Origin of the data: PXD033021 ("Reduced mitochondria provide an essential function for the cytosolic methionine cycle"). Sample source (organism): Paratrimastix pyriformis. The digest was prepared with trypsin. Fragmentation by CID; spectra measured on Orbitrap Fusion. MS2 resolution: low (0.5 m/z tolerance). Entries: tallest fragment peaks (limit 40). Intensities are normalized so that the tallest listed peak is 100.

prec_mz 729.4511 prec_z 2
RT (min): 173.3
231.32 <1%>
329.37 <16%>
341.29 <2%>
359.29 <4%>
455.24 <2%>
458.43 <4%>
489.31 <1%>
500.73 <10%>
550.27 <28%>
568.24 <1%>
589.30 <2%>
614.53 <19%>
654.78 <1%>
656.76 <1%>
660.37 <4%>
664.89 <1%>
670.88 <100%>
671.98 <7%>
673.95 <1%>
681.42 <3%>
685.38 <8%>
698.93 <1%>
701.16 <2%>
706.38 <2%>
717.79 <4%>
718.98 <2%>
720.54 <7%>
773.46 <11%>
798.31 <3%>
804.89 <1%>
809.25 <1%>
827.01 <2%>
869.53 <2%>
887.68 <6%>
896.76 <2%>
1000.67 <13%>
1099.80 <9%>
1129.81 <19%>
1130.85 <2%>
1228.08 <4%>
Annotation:
231.32 → y2 +LV
359.29 → y3 +Q
458.43 → y4 +V
685.38 → y7 +GGI
1129.81 → y11
329.37 → b1 +[TMT6plex]-V
589.30 → b3 +PY
660.37 → b4 +A
773.46 → b5 +I
887.68 → b7 +GG
1000.67 → b8 +I
1099.80 → b9 +V
341.29 → y3-H2O
720.54 → prec-H2O++
1130.85 → y11 13C
Suggested sequence: [TMT6plex]-VPYAIGGIVQLV
Probability: 99%
Chemical formula: C67[13C]4H117N14[15N]O17
Precursor error: +1.4 ppm
Cleavages seen: 8 of 11
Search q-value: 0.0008
Precursor neutral mass: 1456.888 Da